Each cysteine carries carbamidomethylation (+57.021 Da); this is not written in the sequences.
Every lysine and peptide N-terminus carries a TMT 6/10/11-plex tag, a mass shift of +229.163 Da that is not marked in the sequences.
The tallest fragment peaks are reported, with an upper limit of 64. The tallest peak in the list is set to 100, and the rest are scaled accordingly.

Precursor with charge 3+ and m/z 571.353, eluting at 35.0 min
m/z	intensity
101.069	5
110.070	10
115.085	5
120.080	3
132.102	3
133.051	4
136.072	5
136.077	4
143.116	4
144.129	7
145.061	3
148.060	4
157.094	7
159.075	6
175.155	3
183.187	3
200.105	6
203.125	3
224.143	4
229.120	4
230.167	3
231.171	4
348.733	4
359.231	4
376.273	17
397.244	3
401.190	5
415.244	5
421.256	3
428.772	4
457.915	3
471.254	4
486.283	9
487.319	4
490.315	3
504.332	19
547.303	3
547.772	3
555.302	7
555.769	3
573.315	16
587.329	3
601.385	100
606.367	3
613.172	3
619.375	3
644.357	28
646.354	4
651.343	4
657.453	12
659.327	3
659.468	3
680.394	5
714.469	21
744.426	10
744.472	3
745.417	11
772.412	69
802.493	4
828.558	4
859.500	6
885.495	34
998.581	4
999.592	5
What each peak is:
376.27: y1 +K
504.33: y2 +Q
601.39: y3 +P
714.47: y4 +L
415.24: b2 +NA
486.28: b3 +A
573.32: b4 +S
644.36: b5 +A
772.41: b6 +Q
885.50: b7 +I
998.58: b8 +I
397.24: b2-H2O
555.30: b4-H2O
159.08: internal-AS
230.17: tag ion
999.59: b8 13C
Match: NAASAQIILPQK - very high
Mods: only the fixed ones
Molecular formula: C71[13C]8H136N18[15N]2O21
Monoisotopic mass: 1711.0398 Da
Explained intensity: 62%
Bond coverage: 10 of 11
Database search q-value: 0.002
Measured neutral mass: 1711.037 Da
Peptide ends: one end was not made by the enzyme
Order not fixed by the main ion series: N1-A2

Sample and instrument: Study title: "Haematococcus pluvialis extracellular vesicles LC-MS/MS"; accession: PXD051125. The sample: organism: Haematococcus pluvialis; material: extracellular vesicles from culture medium; treatment: high light (350 µmol/m2/s) and sodium acetate (45 mM) stress; extract: exosome protein extraction kit, tryptic peptides; method: TMT labelling, HPLC fractionation, LC-MS/MS. Digestion protease: trypsin.